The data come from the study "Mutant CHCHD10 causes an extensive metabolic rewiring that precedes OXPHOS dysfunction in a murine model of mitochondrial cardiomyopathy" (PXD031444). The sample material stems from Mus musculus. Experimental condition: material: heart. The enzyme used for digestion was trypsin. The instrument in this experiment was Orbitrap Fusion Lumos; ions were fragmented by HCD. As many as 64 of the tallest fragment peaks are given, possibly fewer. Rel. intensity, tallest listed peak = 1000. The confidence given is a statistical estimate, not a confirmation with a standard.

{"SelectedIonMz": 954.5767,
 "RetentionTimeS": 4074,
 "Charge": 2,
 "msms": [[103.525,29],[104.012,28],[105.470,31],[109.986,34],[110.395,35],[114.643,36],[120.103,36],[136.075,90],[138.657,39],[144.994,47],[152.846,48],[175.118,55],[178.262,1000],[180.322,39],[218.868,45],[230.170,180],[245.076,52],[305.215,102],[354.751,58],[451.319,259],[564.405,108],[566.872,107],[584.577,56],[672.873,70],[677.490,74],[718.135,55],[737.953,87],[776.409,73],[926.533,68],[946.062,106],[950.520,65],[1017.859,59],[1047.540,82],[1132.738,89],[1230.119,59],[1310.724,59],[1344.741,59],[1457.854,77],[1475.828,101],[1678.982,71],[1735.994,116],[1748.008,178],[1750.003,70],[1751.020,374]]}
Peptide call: [TMTpro]-ENLDRDIALLK[TMTpro]
Reliability: secure
Other possibilities: none close
Formula: C72[13C]14H148N18[15N]4O25
Calculated monoisotopic mass: 1907.1337 Da
Precursor error: +2.7 ppm
Measured neutral mass: 1907.139 Da
Interpreted peaks: intact tag = 305.215, y1 = 451.319, y2 = 564.405, y7^2+ = 566.872, b9^2+ = 672.873, y3 = 677.490, y10^2+ = 737.953, b4 = 776.409, p-NH3^2+ = 946.062, b6 = 1047.540, y7 = 1132.738, b9 = 1344.741, b10 = 1457.854